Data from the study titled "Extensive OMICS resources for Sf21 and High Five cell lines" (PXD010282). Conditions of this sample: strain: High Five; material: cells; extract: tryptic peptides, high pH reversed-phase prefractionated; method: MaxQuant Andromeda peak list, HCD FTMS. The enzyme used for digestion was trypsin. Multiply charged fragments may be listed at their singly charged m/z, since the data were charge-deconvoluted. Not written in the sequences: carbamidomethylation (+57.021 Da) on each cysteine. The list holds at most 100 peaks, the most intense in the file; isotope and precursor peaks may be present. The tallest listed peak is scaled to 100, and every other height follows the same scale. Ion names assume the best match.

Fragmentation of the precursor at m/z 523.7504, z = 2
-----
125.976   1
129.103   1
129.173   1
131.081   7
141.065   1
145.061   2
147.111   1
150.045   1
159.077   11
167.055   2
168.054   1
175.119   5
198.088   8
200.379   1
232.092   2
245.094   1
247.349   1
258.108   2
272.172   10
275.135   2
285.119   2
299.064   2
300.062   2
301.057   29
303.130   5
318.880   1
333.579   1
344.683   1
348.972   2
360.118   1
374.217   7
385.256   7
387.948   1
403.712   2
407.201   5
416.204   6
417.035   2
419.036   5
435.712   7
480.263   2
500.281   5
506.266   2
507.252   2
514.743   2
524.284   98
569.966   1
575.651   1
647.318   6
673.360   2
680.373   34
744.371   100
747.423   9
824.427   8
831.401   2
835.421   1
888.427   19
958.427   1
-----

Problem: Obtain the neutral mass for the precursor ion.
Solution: The calculation (m/z − 1.00728) × 2 returns 1045.486 Da.

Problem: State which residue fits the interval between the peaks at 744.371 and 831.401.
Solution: Subtraction gives 87.030, which matches the residue mass of serine (S) (87.032).

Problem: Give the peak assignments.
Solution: 175.119 y1 +R, 272.172 y2 +P, 385.256 y3 +L, 500.281 y4 +D, 647.318 y5 +M[Oxidation], 744.371 y6 +P, 831.401 y7 +S, 416.204 y7++, 888.427 y8 +G, 159.077 b2 +AS, 303.130 b4 +GS, 680.373 y6-CH4SO, 407.201 y7-H2O++, 824.427 y8-CH4SO, 435.712 y8-H2O++, 958.427 y9-NH3, 141.065 b2-H2O, 198.088 b3-H2O, 285.119 b4-H2O, 131.081 a2, 275.135 a4, 514.743 precursor-H2O++, 145.061 internal SG, 232.092 internal SGS, 245.094 internal PM[Oxidation]

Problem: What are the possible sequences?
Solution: {"ASGSPM[Oxidation]DLPR": 0.99}

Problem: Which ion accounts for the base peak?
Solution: That's y6 at m/z 744.371, in other words the last 6 residues (PMDLPR), charge 1+.

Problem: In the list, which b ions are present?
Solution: b2 and b4.

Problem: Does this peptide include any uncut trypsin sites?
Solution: Missed cleavages: none.

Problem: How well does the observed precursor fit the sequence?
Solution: Error 0.0 ppm vs. calculated m/z 523.7504.